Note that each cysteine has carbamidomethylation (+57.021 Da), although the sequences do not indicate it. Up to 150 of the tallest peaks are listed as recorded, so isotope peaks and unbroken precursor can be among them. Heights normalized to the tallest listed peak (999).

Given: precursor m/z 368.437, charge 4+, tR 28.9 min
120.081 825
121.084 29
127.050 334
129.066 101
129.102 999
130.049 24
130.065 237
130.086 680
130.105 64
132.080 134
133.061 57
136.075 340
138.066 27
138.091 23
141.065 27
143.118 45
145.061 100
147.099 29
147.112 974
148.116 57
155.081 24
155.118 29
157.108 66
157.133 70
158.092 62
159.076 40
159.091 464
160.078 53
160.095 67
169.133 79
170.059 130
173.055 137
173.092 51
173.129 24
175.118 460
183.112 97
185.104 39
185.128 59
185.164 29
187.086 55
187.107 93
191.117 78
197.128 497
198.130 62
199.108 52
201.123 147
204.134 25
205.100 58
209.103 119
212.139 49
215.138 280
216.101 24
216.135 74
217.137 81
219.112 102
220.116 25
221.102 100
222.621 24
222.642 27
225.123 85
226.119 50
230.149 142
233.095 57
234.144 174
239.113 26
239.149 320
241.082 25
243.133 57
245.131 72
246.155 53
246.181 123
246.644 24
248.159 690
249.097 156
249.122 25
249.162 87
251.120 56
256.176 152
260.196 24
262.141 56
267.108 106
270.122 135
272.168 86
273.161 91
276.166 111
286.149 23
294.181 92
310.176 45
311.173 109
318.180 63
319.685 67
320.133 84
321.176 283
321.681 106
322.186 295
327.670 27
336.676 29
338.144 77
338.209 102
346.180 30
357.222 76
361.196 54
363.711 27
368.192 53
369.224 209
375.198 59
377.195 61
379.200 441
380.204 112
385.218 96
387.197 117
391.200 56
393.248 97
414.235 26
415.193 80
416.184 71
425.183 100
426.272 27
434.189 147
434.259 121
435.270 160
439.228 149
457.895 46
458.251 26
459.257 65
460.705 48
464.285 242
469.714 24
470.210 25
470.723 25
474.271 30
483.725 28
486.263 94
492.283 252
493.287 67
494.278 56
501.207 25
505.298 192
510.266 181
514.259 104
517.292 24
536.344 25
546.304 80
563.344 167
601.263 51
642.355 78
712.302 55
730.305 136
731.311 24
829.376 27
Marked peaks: 147.112 is y1 +K | 234.144 is y2 +S | 321.176 is y3 +S | 434.259 is y4 +I | 505.298 is y5 +A | 642.355 is y6 +H | 457.895 is y11+++ | 256.176 is b2 +VR | 385.218 is b3 +E | 514.259 is b4 +E | 829.376 is b6 +WE | 415.193 is b6++ | 483.725 is b7++ +H | 129.102 is y1-H2O | 130.086 is y1-NH3 | 216.135 is y2-H2O | 377.195 is y7-H2O++ | 470.723 is y8-NH3++ | 239.149 is b2-NH3 | 120.081 is b2-NH3++ | 249.122 is b4-NH3++ | 357.222 is a3 | 486.263 is a4 | 320.133 is int(EHA-H2O) | 322.186 is int(HAI) | 338.144 is int(EHA) | 159.091 is immonium W | 148.116 is y1 isotope | 160.095 is immonium W isotope
Match: VREEWEHAISSK
Conf.: secure
Mods: none | Elemental formula: C64H99N19O21 | Calculated monoisotopic mass: 1469.7263 Da | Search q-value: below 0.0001 | Protein match: E3 ubiquitin-protein ligase MYCBP2 (Mycbp2, Q7TPH6) | Protein's organism: Mus musculus | Measured neutral mass: 1469.719 Da | Order not fixed by the main ion series: W5-E6

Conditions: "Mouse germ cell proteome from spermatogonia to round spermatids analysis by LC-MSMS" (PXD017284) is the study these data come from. The sample was prepared from Mus musculus. Sample details: material: male germ cells; fraction: fraction 1. Peptides were generated by digestion with trypsin. The mass spectrometer used was Q Exactive HF, with HCD as the fragmentation method.